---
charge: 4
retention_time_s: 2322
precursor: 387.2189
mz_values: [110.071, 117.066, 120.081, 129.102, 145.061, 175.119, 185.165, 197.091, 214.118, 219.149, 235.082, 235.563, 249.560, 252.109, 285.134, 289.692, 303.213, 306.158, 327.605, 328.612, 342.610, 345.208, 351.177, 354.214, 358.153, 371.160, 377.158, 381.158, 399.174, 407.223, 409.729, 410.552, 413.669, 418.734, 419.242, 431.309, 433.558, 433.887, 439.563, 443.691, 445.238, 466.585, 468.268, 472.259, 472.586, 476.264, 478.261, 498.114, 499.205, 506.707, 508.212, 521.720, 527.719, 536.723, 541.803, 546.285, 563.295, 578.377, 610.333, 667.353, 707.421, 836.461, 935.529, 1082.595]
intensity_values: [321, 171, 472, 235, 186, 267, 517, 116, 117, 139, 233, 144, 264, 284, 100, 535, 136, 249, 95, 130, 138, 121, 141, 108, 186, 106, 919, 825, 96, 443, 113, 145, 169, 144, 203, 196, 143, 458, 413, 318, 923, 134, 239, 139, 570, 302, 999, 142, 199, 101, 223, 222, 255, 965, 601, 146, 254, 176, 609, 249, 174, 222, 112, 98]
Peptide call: LVNHFVEEFKRK
How sure: very strong, 99%
Modifications: none
Formula: C72H112N20O18
Calculated monoisotopic mass: 1544.8463 Da
Bond coverage: 10 of 11
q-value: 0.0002
Protein match: Heat shock 70 kDa protein 1A (HSPA1A, P0DMV8)
Neutral mass: 1544.846 Da
Stretches of unproven order: R11-K12
Assignments: imm H (110.071); imm F (120.081); y1-H2O (129.102); a2 (185.165); int. VN (214.118); int. NH (252.109); int. HF (285.134); y4^2 (289.692); y2 (303.213); y5-H2O^2 (345.208); int. VNH (351.177); y5^2 (354.214); int. NHF (399.174); y9^3 (407.223); y6-H2O^2 (409.729); y6^2 (418.734); y3 (431.309); y10^3 (445.238); y7^2 (468.268); y11^3 (478.261); y8^2 (541.803); y4 (578.377); y9^2 (610.333); y10^2 (667.353); y5 (707.421); y6 (836.461); y7 (935.529); y8 (1082.595)

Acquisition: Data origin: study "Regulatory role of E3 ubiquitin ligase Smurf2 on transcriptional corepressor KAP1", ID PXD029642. The biological material was derived from Homo sapiens. enzyme=trypsin. Recorded with HCD fragmentation (instrument: Q Exactive).